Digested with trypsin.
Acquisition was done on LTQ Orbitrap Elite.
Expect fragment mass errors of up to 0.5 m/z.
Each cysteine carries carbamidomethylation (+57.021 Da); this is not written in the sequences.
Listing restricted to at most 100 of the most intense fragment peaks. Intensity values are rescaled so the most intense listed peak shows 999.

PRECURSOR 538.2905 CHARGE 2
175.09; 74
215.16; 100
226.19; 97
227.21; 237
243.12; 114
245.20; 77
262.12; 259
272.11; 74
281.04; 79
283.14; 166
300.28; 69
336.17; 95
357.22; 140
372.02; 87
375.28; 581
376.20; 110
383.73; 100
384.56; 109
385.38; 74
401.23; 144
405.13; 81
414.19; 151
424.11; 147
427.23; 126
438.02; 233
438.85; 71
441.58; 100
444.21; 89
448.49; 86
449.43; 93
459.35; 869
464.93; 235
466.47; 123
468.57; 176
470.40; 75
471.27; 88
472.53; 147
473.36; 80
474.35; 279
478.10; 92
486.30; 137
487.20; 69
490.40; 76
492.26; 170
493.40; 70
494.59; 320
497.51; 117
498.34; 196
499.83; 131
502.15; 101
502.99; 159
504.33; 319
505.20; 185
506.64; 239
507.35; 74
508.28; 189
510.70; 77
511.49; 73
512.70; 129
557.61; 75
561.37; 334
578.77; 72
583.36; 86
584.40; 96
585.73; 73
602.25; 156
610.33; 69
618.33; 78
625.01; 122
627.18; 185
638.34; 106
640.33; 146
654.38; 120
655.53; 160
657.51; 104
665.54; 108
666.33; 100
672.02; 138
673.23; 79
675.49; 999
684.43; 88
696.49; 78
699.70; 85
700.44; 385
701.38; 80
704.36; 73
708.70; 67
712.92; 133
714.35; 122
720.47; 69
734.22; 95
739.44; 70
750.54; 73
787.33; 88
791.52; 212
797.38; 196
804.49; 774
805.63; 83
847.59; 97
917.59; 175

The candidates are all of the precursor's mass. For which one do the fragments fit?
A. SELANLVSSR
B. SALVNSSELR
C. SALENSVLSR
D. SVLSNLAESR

Option C: SALENSVLSR. Matched b and y ions per candidate: 8 for A, 7 for B, 15 for C and 4 for D.

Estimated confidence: confident
Fragment matches:
  175.09 y1
  245.20 y2-NH3
  262.12 y2
  272.11 b3
  357.22 y3-H2O
  375.28 y3
  376.20 y3 M+1
  401.23 b4
  459.35 y8 2+
  474.35 y4
  561.37 y5
  602.25 b6
  675.49 y6
  701.38 b7
  804.49 y7
  805.63 y7 M+1
  917.59 y8